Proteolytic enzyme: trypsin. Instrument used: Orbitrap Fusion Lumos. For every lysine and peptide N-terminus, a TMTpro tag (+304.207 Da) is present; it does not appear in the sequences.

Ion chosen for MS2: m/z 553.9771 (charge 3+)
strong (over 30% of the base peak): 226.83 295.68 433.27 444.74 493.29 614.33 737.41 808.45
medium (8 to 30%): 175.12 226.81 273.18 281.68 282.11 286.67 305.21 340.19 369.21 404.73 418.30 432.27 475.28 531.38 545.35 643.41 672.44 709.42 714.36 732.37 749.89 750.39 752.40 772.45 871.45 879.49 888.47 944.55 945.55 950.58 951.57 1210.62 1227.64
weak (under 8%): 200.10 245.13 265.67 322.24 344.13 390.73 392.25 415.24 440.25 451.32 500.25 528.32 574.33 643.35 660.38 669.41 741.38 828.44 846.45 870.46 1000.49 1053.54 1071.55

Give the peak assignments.
175.12 -> y1, 432.27 -> y3, 545.35 -> y4, 273.18 -> y4++, 660.38 -> y5, 888.47 -> y7, 444.74 -> y7++, 1227.64 -> y10, 614.33 -> y10++, 433.27 -> b1, 643.41 -> b3, 772.45 -> b4, 415.24 -> y3-NH3, 528.32 -> y4-NH3, 643.35 -> y5-NH3, 870.46 -> y7-H2O, 871.45 -> y7-NH3, 1000.49 -> y8-NH3, 500.25 -> y8-H2O++, 1210.62 -> y10-NH3, 340.19 -> int(PLE), 344.13 -> int(PMD), 714.36 -> int(PMDITR), 305.21 -> cleaved tag

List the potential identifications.
- QPLEPMDITRR (high)

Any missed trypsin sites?
Missed sites: 1, after R10.

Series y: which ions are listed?
y1, y3, y4, y5, y7 and y10.